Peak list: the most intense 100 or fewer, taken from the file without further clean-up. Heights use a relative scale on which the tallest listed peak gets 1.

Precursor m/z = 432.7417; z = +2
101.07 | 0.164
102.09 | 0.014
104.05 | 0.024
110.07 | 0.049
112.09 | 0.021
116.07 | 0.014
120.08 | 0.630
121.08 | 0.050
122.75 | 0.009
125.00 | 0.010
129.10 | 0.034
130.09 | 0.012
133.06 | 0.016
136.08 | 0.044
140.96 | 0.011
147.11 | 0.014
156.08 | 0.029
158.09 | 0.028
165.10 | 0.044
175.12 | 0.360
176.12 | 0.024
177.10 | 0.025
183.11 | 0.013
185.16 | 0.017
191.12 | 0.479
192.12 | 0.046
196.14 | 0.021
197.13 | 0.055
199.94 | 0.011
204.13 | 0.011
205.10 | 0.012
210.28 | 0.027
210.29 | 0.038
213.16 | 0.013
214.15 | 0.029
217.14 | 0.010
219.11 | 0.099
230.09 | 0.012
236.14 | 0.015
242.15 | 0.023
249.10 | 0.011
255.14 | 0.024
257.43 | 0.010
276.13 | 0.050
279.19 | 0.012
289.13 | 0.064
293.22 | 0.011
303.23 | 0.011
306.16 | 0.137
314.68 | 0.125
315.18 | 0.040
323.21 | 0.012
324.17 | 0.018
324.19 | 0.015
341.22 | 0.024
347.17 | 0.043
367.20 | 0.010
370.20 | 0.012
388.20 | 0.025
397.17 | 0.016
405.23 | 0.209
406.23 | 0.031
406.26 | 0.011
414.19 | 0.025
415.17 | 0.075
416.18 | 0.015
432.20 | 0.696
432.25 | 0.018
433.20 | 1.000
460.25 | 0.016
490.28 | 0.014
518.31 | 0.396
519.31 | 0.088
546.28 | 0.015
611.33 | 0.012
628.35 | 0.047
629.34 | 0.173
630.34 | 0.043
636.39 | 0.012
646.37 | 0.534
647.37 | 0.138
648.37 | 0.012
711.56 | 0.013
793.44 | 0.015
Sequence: AFQLVMR (confidence 99%)
Modifications: none; Monoisotopic mass: 863.4687 Da; Mass error: +0.1 ppm; Matched intensity: 59%; Cleavages seen: 6 of 6; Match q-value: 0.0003
Assignments: 175.12: y1, 306.16: y2, 405.23: y3, 518.31: y4, 646.37: y5, 793.44: y6, 219.11: b2, 347.17: b3, 460.25: b4, 158.09: y1-NH3, 289.13: y2-NH3, 388.20: y3-NH3, 629.34: y5-NH3, 191.12: a2, 185.16: internal-LV-CO, 213.16: internal-LV, 214.15: internal-QL-CO, 242.15: internal-QL, 276.13: internal-FQ, 341.22: internal-QLV, 101.07: imm(Q), 104.05: imm(M), 112.09: imm(R-NH3), 120.08: imm(F), 121.08: imm(F) isotope, 176.12: y1 isotope, 192.12: a2 isotope, 406.23: y3 isotope, 519.31: y4 isotope, 630.34: y5-NH3 isotope, 647.37: y5 isotope, 648.37: y5 2nd isotope

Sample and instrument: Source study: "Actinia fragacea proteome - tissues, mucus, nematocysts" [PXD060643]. Origin (species): Actinia fragacea. The sample was digested using trypsin. Analysis was carried out on Q Exactive HF.